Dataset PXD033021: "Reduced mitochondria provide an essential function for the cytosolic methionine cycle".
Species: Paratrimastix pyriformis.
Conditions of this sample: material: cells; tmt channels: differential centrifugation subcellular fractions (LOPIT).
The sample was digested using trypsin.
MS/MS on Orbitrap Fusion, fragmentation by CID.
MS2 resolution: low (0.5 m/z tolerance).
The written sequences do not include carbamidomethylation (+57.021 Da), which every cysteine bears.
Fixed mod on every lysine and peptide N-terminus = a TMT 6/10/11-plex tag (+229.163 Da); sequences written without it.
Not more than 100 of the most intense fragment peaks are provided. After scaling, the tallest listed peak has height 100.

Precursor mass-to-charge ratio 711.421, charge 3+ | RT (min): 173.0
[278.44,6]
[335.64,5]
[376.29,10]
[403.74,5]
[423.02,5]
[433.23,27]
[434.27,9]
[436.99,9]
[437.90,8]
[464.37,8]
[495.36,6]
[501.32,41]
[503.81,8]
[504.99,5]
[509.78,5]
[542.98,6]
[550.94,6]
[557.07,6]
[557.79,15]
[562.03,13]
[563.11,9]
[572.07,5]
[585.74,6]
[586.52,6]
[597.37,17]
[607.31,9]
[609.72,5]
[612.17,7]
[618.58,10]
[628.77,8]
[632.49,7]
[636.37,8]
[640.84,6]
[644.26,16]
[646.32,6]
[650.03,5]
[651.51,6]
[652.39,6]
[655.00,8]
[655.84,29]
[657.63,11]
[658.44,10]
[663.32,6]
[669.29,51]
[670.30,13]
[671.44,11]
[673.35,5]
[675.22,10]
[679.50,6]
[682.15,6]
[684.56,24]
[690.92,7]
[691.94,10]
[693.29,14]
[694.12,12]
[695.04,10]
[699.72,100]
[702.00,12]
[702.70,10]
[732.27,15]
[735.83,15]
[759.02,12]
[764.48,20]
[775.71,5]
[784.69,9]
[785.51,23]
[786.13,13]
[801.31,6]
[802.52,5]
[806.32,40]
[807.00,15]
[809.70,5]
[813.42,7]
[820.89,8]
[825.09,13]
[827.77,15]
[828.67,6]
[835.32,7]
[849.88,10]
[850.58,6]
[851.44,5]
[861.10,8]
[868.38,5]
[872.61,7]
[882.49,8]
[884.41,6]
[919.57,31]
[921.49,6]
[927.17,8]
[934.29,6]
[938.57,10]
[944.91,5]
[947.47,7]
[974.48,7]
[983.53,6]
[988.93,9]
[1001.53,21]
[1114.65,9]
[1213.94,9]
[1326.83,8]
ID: LATMLLELVLHPAAASPR
Estimated confidence: 0.99
Modified residues: only the fixed ones; Chemical formula: C94[13C]4H167N24[15N]O25S; Calculated monoisotopic mass: 2131.2390 Da; Explained intensity: 24%; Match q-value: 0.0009; Protein match: Hect e3 ubiquitin (PAPYR_5611, A0ABQ8UHC6); Species: Paratrimastix pyriformis; Measured neutral mass: 2131.241 Da; Order not fixed by the main ion series: L1-M4, P12-A13, A14-R18
Assignments: [(501.32, "y5"), (509.78, "y10^2"), (607.31, "b9^2"), (646.32, "b4"), (655.00, "b10-H2O^2"), (669.29, "y7"), (670.30, "y7 M+1"), (732.27, "b11^2"), (806.32, "y8"), (872.61, "b6"), (919.57, "y9"), (983.53, "b7-H2O"), (1001.53, "b7"), (1114.65, "b8"), (1326.83, "b10")]